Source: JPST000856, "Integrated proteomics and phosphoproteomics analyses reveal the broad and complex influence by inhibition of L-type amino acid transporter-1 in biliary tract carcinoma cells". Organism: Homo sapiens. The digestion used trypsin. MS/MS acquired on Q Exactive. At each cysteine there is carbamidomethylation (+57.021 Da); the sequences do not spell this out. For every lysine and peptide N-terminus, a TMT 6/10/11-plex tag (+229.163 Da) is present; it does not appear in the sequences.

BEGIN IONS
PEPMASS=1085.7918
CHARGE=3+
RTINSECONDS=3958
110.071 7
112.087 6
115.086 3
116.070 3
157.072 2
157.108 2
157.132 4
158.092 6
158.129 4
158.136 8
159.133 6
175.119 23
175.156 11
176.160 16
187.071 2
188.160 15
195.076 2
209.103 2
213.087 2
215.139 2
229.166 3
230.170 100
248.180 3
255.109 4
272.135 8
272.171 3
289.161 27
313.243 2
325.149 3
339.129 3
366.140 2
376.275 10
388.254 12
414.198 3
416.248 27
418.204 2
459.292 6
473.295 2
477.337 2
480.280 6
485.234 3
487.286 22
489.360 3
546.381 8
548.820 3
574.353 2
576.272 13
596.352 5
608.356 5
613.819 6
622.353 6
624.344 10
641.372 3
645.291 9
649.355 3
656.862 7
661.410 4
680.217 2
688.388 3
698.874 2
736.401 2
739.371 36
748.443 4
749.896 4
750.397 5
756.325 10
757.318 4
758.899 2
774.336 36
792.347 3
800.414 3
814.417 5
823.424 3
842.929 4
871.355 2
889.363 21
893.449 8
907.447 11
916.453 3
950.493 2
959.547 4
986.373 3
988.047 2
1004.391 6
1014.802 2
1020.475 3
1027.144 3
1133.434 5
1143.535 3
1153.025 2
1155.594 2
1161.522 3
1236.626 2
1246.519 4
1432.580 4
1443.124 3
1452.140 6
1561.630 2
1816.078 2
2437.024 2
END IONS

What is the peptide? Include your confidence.
WAHDKFS[Phospho]GEEGEIEDDES[Phospho]GTENR (confidence 98%)

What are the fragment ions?
- Imm-H, 110.071
- Imm-R-NH3, 112.087
- y(1)-H2O, 157.108
- y(1)-NH3, 158.092
- y(1), 175.119
- int. GE, 187.071
- int. AH, 209.103
- whole tag, 230.170
- y(2)-NH3, 272.135
- y(2), 289.161
- a(1), 388.254
- b(1), 416.248
- y(3), 418.204
- a(2), 459.292
- int. DK, 473.295
- b(2), 487.286
- b(5)(2+), 548.820
- y(5), 576.272
- a(3), 596.352
- b(6)(2+), 622.353
- b(3), 624.344
- y(6)-H3PO4, 645.291
- b(7)-H3PO4(2+), 656.862
- b(4), 739.371
- b(9)-H3PO4(2+), 749.896
- b(9)-H3PO4(2+)+i, 750.397
- y(7)-H3PO4, 774.336
- b(10)-H3PO4(2+), 814.417
- b(11)-H3PO4(2+), 842.929
- y(8)-H3PO4, 889.363
- b(12)-H3PO4(2+), 907.447
- y(9)-H3PO4, 1004.391
- y(10)-H3PO4, 1133.434
- b(16)-H3PO4(2+), 1143.535
- y(11)-H3PO4, 1246.519
- y(13)-H3PO4, 1432.580
- y(14)-H3PO4, 1561.630